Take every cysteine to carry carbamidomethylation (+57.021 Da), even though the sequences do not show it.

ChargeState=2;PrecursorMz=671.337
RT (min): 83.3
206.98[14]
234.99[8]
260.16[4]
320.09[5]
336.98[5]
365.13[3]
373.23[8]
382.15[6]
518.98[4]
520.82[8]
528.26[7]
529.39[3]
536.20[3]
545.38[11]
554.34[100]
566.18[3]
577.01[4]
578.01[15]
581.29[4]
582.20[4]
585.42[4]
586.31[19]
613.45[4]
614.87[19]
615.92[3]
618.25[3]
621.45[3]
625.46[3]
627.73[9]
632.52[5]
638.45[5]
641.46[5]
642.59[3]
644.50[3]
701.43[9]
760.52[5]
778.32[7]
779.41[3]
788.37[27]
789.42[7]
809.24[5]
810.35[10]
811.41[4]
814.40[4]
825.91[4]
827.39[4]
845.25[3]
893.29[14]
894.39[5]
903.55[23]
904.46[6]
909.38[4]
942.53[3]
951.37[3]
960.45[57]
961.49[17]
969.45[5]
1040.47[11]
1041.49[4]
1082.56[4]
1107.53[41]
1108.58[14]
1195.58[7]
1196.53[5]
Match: SFFGDSDNVLLK (secure, 99%)
PTMs: none
Share of listed intensity explained: 66%
Source protein: P146 adhesin like-protein, p97 paralog (p146, Q5ZZM3)
Location: 566-577
Organism: Mesomycoplasma hyopneumoniae
Peptide ends: one end was not made by the enzyme
Order taken from the database: N8-V9
Assignments: a2 = 206.98 | b2 = 234.99 | y2 = 260.16 | y3 = 373.23 | b3 = 382.15 | b5-H2O = 536.20 | y10-H2O++ = 545.38 | y10++ or b5 = 554.34 | y5 = 586.31 | y11++ = 627.73 | y6 = 701.43 | y7 = 788.37 | y7 M+1 = 789.42 | y8 = 903.55 | y8 M+1 = 904.46 | y9-H2O = 942.53 | b9-H2O = 951.37 | y9 = 960.45 | y9 M+1 = 961.49 | b9 = 969.45 | b10 = 1082.56 | y10 = 1107.53 | y10 M+1 = 1108.58 | b11 = 1195.58 | b11 M+1 = 1196.53

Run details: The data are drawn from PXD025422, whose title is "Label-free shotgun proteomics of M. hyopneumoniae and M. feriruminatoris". Organisms in this study: Mesomycoplasma hyopneumoniae 232 and Mycoplasma feriruminatoris. Washed cell pellets lysed in urea or SDS (FASP) buffer, reduced, alkylated, digested with Lys-C then trypsin, C18 desalted; nanoLC C18 120 min gradient on LTQ-Orbitrap Velos Pro, positive DDA top-20 CID. The sample: strain: 232; material: cells; medium: Hayflick medium without glucose with 0.5% sodium pyruvate; time: 48 h growth. Digestion: trypsin. Spectra from LTQ Orbitrap Velos, fragmentation method CID. Fragment m/z values are accurate only to about 0.5.